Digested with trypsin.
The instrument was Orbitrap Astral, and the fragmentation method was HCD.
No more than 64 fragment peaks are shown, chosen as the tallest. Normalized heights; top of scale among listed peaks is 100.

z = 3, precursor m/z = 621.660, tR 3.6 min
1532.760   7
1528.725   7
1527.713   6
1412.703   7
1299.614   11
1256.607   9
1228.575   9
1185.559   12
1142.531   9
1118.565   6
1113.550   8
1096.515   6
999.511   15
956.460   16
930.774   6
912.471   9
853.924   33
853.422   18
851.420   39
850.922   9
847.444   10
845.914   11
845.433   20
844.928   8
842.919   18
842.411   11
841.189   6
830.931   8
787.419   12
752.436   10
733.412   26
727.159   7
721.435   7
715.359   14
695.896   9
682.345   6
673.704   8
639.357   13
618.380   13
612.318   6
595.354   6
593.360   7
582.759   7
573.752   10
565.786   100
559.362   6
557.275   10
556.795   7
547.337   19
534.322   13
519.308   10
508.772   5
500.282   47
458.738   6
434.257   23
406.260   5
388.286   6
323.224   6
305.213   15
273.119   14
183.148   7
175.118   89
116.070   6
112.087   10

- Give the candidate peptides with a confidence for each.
  1. (tmtpro)-ELADNSC(cam)LRPIDR, probability 99%

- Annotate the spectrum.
  - 112.09: imm R-NH3
- 175.12: y(1)+
- 273.12: y(2)-NH3+
- 305.21: intact tag
- 406.26: a(1)+
- 434.26: b(1)+
- 500.28: y(4)+
- 508.77: y(8)++
- 547.34: b(2)+
- 556.80: y(9)-H2O++
- 557.28: y(9)-NH3++
- 565.79: y(9)++
- 618.38: b(3)+
- 639.36: y(5)-NH3+
- 682.35: b(9)++
- 715.36: y(12)++
- 733.41: b(4)+
- 752.44: y(6)-NH3+
- 787.42: b(11)++
- 844.93: b(12)++
- 847.44: b(5)+
- 912.47: y(7)-NH3+
- 999.51: y(8)-NH3+
- 1113.55: y(9)-NH3+
- 1228.58: y(10)-NH3+
- 1299.61: y(11)-NH3+
- 1412.70: y(12)-NH3+

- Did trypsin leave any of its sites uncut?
  Missed sites: 0.

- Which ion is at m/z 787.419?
  m/z 787.419 is labelled b(11)++, which refers to the first 11 residues (ELADNSCLRPI), charge 2+.